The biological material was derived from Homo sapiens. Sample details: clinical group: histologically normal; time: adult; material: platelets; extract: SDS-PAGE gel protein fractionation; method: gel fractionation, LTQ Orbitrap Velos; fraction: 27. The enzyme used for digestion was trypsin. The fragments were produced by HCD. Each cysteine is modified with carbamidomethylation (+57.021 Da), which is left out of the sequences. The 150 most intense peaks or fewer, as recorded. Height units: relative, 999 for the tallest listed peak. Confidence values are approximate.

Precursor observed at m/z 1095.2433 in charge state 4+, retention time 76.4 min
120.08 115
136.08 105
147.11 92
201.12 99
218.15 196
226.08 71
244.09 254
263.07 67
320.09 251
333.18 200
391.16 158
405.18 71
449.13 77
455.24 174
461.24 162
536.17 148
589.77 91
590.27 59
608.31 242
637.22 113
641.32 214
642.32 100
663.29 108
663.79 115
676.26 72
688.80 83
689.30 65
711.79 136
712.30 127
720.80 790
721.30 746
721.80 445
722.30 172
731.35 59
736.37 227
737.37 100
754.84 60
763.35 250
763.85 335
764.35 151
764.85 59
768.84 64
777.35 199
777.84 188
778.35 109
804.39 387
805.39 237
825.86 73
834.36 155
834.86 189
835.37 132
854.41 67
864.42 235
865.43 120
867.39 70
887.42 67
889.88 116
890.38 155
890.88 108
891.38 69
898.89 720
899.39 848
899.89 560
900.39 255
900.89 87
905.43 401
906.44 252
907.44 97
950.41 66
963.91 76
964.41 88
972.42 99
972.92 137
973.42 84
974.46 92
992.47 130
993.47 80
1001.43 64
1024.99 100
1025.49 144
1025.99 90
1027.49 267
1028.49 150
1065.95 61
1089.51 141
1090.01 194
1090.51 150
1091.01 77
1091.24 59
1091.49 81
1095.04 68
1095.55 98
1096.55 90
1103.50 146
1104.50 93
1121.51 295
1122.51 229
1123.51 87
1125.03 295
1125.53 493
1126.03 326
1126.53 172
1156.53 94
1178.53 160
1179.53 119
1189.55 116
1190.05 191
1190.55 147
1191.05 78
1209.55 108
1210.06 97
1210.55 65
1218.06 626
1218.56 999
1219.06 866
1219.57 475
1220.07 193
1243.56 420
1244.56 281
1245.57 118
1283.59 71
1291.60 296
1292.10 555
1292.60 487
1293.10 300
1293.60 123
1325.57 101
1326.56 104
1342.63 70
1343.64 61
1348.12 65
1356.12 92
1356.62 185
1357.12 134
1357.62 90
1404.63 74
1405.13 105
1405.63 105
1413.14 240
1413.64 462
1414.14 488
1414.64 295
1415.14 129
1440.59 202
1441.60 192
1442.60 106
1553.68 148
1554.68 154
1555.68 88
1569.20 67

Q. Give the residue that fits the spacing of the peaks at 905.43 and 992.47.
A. The step is 87.04; serine (S) has residue mass 87.03 and matches it.

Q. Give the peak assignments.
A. 147.11 -> y1 +K; 218.15 -> y2 +A; 333.18 -> y3 +D; 461.24 -> y4 +Q; 608.31 -> y5 +F; 736.37 -> y6 +Q; 864.42 -> y7 +Q; 1027.49 -> y8 +Y; 1156.53 -> y9 +E; 1243.56 -> y10 +S; 1342.63 -> y11 +V; 854.41 -> y14++ +HDL; 1024.99 -> y17++ +NNI; 1089.51 -> y18++ +E; 1125.03 -> y19++ +A; 1189.55 -> y20++ +E; 1218.06 -> y21++ +G; 1291.60 -> y22++ +F; 1356.12 -> y23++ +E; 1413.14 -> y24++ +N; 455.24 -> b4; 641.32 -> b5 +W; 804.39 -> b6 +Y; 905.43 -> b7 +T; 992.47 -> b8 +S; 1121.51 -> b9 +E; 1178.53 -> b10 +G; 589.77 -> b10++; 1325.57 -> b11 +M(+15.99); 663.29 -> b11++; 1440.59 -> b12 +D; 720.80 -> b12++; 1553.68 -> b13 +I; 777.35 -> b13++; 834.36 -> b14++ +N; 898.89 -> b15++ +E; 972.42 -> b16++ +F; 201.12 -> y2-NH3; 1209.55 -> y21-NH3++; 887.42 -> b7-H2O; 974.46 -> b8-H2O; 1103.50 -> b9-H2O; 711.79 -> b12-H2O++; 825.86 -> b14-NH3++; 889.88 -> b15-H2O++; 890.38 -> b15-NH3++; 963.91 -> b16-NH3++; 226.08 -> internal-NE-H2O; 244.09 -> internal-NE; 263.07 -> internal-M(+15.99)D; 320.09 -> internal-GM(+15.99)D; 391.16 -> internal-NEF; 405.18 -> internal-FGEA; 449.13 -> internal-EGM(+15.99)D; 120.08 -> immonium F; 136.08 -> immonium Y; 590.27 -> b10++ M+1; 642.32 -> b5 M+1; 663.79 -> b11++ M+1; 712.30 -> b12-H2O++ M+1; 721.30 -> b12++ M+1; 721.80 -> b12++ M+2; 722.30 -> b12++ M+3; 737.37 -> y6 M+1; 777.84 -> b13++ M+1; 778.35 -> b13++ M+2; 805.39 -> b6 M+1; 834.86 -> b14++ M+1; 835.37 -> b14++ M+2; 865.43 -> y7 M+1; 890.88 -> b15-NH3++ M+1; 891.38 -> b15-NH3++ M+2; 899.39 -> b15++ M+1; 899.89 -> b15++ M+2; 900.39 -> b15++ M+3; 906.44 -> b7 M+1; 907.44 -> b7 M+2; 964.41 -> b16-NH3++ M+1; 972.92 -> b16++ M+1; 973.42 -> b16++ M+2; 993.47 -> b8 M+1; 1025.49 -> y17++ M+1; 1025.99 -> y17++ M+2; 1028.49 -> y8 M+1; 1090.01 -> y18++ M+1; 1090.51 -> y18++ M+2; 1091.01 -> y18++ M+3; 1104.50 -> b9-H2O M+1; 1122.51 -> b9 M+1; 1123.51 -> b9 M+2; 1125.53 -> y19++ M+1; 1126.03 -> y19++ M+2; 1126.53 -> y19++ M+3; 1179.53 -> b10 M+1; 1190.05 -> y20++ M+1; 1190.55 -> y20++ M+2; 1191.05 -> y20++ M+3; 1210.06 -> y21-NH3++ M+1; 1210.55 -> y21-NH3++ M+2; 1218.56 -> y21++ M+1; 1219.06 -> y21++ M+2; 1219.57 -> y21++ M+3; 1244.56 -> y10 M+1; 1245.57 -> y10 M+2; 1292.10 -> y22++ M+1; 1292.60 -> y22++ M+2; 1293.10 -> y22++ M+3; 1326.56 -> b11 M+1; 1343.64 -> y11 M+1; 1356.62 -> y23++ M+1; 1357.12 -> y23++ M+2; 1357.62 -> y23++ M+3; 1413.64 -> y24++ M+1; 1414.14 -> y24++ M+2; 1414.64 -> y24++ M+3; 1441.60 -> b12 M+1; 1442.60 -> b12 M+2; 1554.68 -> b13 M+1; 1555.68 -> b13 M+2

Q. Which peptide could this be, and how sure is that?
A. AFVHWYTSEGM(+15.99)DINEFGEAENNIHDLVSEYQQFQDAK
Probability: 0.99

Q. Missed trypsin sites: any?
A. The peptide contains none.